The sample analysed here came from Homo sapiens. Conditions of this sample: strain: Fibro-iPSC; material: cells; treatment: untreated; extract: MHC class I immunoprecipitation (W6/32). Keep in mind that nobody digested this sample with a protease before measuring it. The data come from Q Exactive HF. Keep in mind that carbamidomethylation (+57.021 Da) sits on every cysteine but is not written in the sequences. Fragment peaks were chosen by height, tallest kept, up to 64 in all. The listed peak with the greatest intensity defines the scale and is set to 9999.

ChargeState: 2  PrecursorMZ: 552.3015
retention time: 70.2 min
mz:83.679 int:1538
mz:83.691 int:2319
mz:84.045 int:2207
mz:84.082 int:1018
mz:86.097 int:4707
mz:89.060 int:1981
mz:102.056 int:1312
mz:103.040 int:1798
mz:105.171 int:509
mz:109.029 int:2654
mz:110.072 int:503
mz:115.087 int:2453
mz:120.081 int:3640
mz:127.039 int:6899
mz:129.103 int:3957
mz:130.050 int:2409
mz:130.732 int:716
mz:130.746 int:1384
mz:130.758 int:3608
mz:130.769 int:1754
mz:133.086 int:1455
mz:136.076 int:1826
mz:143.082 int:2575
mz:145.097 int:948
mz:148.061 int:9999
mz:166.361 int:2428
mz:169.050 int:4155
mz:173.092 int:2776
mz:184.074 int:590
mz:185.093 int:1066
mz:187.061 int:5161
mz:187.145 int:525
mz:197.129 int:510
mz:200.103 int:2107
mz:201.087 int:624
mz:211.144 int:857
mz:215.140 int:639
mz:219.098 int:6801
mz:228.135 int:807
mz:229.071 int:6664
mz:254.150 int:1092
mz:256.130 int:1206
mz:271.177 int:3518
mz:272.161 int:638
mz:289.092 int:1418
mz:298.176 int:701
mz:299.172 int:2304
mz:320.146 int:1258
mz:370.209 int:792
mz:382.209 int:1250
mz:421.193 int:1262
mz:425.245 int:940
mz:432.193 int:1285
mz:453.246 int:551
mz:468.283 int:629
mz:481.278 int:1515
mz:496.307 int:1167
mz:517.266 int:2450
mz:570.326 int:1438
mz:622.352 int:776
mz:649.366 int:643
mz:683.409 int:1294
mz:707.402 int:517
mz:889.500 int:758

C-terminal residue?
Glutamate [E].

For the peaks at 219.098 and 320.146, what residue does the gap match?
Measured gap 101.048 versus residue mass 101.048: a match to threonine (T).

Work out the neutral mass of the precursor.
Multiplying (m/z − 1.00728) by 2 gives a neutral mass of 1102.588 Da.

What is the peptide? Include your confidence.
{"AAGVASLLTTAE": "99%"}

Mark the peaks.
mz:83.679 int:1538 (unassigned)
mz:83.691 int:2319 (unassigned)
mz:84.045 int:2207 (imm. E-H2O)
mz:84.082 int:1018 (unassigned)
mz:86.097 int:4707 (imm. L/I)
mz:89.060 int:1981 (unassigned)
mz:102.056 int:1312 (imm. E)
mz:103.040 int:1798 (unassigned)
mz:105.171 int:509 (unassigned)
mz:109.029 int:2654 (unassigned)
mz:110.072 int:503 (unassigned)
mz:115.087 int:2453 (a2)
mz:120.081 int:3640 (unassigned)
mz:127.039 int:6899 (unassigned)
mz:129.103 int:3957 (unassigned)
mz:130.050 int:2409 (y1-H2O)
mz:130.732 int:716 (unassigned)
mz:130.746 int:1384 (unassigned)
mz:130.758 int:3608 (unassigned)
mz:130.769 int:1754 (unassigned)
mz:133.086 int:1455 (unassigned)
mz:136.076 int:1826 (unassigned)
mz:143.082 int:2575 (b2)
mz:145.097 int:948 (unassigned)
mz:148.061 int:9999 (y1)
mz:166.361 int:2428 (unassigned)
mz:169.050 int:4155 (unassigned)
mz:173.092 int:2776 (unassigned)
mz:184.074 int:590 (unassigned)
mz:185.093 int:1066 (unassigned)
mz:187.061 int:5161 (unassigned)
mz:187.145 int:525 (unassigned)
mz:197.129 int:510 (unassigned)
mz:200.103 int:2107 (b3)
mz:201.087 int:624 (y2-H2O)
mz:211.144 int:857 (unassigned)
mz:215.140 int:639 (unassigned)
mz:219.098 int:6801 (y2)
mz:228.135 int:807 (int AGV)
mz:229.071 int:6664 (unassigned)
mz:254.150 int:1092 (int ASL-H2O)
mz:256.130 int:1206 (unassigned)
mz:271.177 int:3518 (a4)
mz:272.161 int:638 (int ASL)
mz:289.092 int:1418 (unassigned)
mz:298.176 int:701 (unassigned)
mz:299.172 int:2304 (b4)
mz:320.146 int:1258 (y3)
mz:370.209 int:792 (b5)
mz:382.209 int:1250 (unassigned)
mz:421.193 int:1262 (y4)
mz:425.245 int:940 (unassigned)
mz:432.193 int:1285 (unassigned)
mz:453.246 int:551 (unassigned)
mz:468.283 int:629 (unassigned)
mz:481.278 int:1515 (unassigned)
mz:496.307 int:1167 (unassigned)
mz:517.266 int:2450 (unassigned)
mz:570.326 int:1438 (b7)
mz:622.352 int:776 (unassigned)
mz:649.366 int:643 (unassigned)
mz:683.409 int:1294 (b8)
mz:707.402 int:517 (unassigned)
mz:889.500 int:758 (unassigned)

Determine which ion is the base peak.
The peak at m/z 148.061 belongs to y1, i.e. the last residue (E), charge 1+.

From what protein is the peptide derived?
60 kDa heat shock protein, mitochondrial (HSPD1, P10809), residues 532 to 543.